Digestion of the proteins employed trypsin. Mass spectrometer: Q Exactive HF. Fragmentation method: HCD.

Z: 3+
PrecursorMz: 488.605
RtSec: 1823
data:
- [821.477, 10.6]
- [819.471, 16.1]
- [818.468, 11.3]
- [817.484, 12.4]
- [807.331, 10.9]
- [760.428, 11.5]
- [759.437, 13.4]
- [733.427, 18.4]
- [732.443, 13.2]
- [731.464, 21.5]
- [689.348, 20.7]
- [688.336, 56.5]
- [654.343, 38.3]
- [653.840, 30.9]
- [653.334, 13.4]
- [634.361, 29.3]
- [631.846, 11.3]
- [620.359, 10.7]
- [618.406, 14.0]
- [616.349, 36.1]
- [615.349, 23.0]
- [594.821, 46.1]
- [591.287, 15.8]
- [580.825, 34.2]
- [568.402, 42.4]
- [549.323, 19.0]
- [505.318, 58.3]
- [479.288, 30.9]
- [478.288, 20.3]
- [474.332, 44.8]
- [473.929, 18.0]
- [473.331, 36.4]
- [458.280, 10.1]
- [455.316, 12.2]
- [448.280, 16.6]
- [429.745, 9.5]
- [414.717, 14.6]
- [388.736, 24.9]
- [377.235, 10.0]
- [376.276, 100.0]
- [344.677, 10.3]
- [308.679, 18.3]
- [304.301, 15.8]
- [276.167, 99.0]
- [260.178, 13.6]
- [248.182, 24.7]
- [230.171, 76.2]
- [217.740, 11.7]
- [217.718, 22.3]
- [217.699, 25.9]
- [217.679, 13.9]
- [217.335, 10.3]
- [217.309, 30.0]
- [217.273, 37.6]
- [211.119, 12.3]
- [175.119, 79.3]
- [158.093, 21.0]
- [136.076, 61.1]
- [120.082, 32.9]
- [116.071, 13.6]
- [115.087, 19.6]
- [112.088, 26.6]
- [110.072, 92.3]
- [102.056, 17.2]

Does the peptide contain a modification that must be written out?
Yes. To report: a TMT 6/10/11-plex tag on the N-terminus.

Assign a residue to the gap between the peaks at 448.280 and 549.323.
Taking the difference yields 101.043, in agreement with threonine (T), residue mass 101.048.

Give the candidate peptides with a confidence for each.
{"[TMT6plex]-AFTARPWETR": "99%"}

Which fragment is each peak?
imm. E	102.06
imm. R-NH3	112.09
imm. F	120.08
y1-NH3	158.09
y1	175.12
tag ion	230.17
y2	276.17
y5²⁺	344.68
b5²⁺	388.74
b2	448.28
b3	549.32
y4	591.29
b8²⁺	594.82
b4	620.36
y5	688.34
b5-NH3	759.44

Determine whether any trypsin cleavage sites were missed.
Count: 0.

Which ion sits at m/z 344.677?
m/z 344.677 corresponds to y5²⁺, i.e. the last 5 residues (PWETR), charge 2+.